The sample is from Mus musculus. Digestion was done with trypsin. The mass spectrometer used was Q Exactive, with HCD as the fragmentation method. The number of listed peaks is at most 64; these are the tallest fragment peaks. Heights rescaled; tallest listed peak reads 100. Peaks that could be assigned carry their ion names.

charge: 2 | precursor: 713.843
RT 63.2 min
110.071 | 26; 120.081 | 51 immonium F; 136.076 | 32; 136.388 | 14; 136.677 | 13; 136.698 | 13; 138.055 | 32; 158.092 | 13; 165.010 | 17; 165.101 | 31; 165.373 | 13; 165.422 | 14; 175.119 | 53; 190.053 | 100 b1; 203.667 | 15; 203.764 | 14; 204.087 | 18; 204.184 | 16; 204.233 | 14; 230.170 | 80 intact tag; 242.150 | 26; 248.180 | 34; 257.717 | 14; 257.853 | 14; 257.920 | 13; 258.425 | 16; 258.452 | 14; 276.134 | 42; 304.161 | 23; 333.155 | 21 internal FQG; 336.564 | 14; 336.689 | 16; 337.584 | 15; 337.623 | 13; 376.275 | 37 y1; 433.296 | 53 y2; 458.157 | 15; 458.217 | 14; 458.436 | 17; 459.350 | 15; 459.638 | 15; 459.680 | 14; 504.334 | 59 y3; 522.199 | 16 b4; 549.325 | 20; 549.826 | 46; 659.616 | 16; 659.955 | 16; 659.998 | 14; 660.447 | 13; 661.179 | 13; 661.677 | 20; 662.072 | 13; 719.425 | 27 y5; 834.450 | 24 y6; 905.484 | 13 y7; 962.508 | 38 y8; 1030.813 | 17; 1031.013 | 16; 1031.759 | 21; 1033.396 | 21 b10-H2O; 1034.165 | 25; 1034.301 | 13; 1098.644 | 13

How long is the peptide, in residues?
The peptide has 11 residues.

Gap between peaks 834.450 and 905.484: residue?
The spacing of 71.034 matches alanine (A), whose residue mass is 71.037.

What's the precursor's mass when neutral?
1425.671 Da, from (m/z − 1.00728) × 2.

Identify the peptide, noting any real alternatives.
1) [Acetyl]-M[Oxidation]FQGADSQAGK[TMT6plex]	99%